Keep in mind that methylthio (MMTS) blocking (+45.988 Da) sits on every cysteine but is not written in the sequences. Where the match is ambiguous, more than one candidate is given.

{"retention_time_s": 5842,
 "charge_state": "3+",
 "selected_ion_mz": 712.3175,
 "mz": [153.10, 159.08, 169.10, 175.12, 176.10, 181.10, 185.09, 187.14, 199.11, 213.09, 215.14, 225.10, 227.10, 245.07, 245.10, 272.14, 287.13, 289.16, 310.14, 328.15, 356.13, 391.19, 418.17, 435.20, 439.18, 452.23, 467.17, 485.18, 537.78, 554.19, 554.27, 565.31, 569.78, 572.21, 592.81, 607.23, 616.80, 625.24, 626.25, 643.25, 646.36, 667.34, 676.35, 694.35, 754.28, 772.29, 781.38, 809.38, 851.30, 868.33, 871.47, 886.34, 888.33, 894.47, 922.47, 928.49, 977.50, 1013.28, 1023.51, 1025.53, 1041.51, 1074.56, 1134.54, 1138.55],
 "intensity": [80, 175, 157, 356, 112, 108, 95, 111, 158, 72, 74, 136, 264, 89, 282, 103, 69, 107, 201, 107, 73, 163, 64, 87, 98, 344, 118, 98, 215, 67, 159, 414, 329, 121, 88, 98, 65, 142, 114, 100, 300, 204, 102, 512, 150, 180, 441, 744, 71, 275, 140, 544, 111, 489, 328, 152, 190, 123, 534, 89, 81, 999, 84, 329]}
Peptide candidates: {"EMSHSAENPETLDEIYNR": "very strong"}
Bonds covered: 13 of 17; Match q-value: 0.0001; Precursor neutral mass: 2133.931 Da; Stretches of unproven order: E1-H4, P9-E10
Fragment assignments: 159.08 internal-SA; 175.12 y1; 187.14 internal-TL-CO; 199.11 internal-PE-CO; 215.14 internal-TL; 225.10 internal-SH; 227.10 internal-PE; 272.14 y2-NH3; 289.16 y2; 310.14 internal-PET-H2O; 328.15 internal-PET; 391.19 internal-IYN; 435.20 y3-NH3; 452.23 y3; 467.17 b4-H2O; 485.18 b4; 565.31 y4; 572.21 b5; 625.24 b6-H2O; 643.25 b6; 694.35 y5; 754.28 b7-H2O; 772.29 b7; 809.38 y6; 868.33 b8-H2O; 886.34 b8; 922.47 y7; 1023.51 y8; 1134.54 y9-H2O

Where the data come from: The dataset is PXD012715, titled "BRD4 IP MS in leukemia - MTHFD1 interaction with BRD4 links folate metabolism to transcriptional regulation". The sample is from Homo sapiens. Recorded for this sample: strain: MV4-11; material: nuclear extract of leukemia cells; treatment: anti-BRD4 pull-down; extract: BRD4 immunopurification, on-bead digest. Digested with trypsin. Mass spectrometer: Q Exactive. Fragmentation method: HCD.